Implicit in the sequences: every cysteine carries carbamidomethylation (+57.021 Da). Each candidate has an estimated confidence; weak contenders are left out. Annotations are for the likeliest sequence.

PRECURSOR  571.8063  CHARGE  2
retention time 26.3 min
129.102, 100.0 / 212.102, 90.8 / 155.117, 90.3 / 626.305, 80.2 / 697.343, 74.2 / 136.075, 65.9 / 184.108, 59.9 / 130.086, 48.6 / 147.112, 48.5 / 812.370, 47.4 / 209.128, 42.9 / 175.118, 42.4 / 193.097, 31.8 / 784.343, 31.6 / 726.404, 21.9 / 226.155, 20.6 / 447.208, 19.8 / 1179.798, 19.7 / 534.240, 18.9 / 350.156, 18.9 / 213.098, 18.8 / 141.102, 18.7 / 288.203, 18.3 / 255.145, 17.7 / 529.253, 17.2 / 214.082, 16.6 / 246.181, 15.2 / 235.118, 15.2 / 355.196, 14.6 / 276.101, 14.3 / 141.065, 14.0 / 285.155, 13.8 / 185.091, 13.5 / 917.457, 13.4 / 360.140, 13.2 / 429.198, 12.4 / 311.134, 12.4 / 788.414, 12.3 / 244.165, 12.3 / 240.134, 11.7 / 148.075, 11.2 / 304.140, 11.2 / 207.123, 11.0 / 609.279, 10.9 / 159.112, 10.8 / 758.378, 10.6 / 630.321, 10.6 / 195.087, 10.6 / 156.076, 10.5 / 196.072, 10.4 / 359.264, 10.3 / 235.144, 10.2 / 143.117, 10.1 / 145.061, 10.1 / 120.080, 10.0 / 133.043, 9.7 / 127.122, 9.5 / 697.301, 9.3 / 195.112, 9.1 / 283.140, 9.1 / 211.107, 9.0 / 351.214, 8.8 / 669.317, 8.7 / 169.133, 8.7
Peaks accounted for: 129.10 [y(1)-H2O] | 130.09 [y(1)-NH3] | 147.11 [y(1)] | 209.13 [b(2)-NH3] | 226.16 [b(2)] | 246.18 [y(2)] | 355.20 [b(3)] | 359.26 [y(3)] | 669.32 [b(6)] | 784.34 [b(7)] | 788.41 [y(7)] | 917.46 [y(8)]
Likeliest peptide: (+26.02)-AKEAQDDLVK, probability 85%
Modifications: an acetaldehyde adduct on the N-terminus | Monoisotopic mass: 1141.5979 Da | Intensity explained: 24% | Backbone bonds with an ion: 6 of 9 | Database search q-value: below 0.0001 | Source protein: Ezrin (EZR, P15311) | Location: 449-458 | Organism: Homo sapiens | Precursor neutral mass: 1141.598 Da | Residues the ladder does not order: A1-K2, A4-D6

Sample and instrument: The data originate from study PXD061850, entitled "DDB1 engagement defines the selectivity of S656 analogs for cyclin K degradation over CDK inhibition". Sample from Homo sapiens. Sample details: strain: OCI-AML5; material: cells. The sample was digested using trypsin. Recorded with HCD fragmentation (instrument: Q Exactive HF).